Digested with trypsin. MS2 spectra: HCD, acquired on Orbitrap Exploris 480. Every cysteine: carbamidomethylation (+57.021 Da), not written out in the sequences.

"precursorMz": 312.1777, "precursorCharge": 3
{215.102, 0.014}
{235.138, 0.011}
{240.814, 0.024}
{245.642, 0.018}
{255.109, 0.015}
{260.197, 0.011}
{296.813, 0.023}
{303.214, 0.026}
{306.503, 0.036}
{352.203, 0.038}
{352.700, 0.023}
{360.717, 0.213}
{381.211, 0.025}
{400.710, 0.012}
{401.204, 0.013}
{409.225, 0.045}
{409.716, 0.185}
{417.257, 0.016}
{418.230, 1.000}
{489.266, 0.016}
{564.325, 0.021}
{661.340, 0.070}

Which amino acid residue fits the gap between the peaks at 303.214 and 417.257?
A difference of 114.043 is observed; it matches asparagine (N), residue mass 114.043.

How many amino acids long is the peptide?
Residue count: 7.

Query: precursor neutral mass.
933.511 Da, from (m/z − 1.00728) × 3.

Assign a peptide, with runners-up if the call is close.
VDRFNKR
Estimated confidence: high
Runners-up: none

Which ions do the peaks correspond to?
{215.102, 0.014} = b2+
{235.138, 0.011} = ?
{240.814, 0.024} = y5+++
{245.642, 0.018} = ?
{255.109, 0.015} = ?
{260.197, 0.011} = ?
{296.813, 0.023} = ?
{303.214, 0.026} = y2+
{306.503, 0.036} = p-NH3+++
{352.203, 0.038} = y5-NH3++
{352.700, 0.023} = ?
{360.717, 0.213} = y5++
{381.211, 0.025} = ?
{400.710, 0.012} = ?
{401.204, 0.013} = ?
{409.225, 0.045} = y6-H2O++
{409.716, 0.185} = y6-NH3++
{417.257, 0.016} = y3+
{418.230, 1.000} = y6++
{489.266, 0.016} = ?
{564.325, 0.021} = y4+
{661.340, 0.070} = ?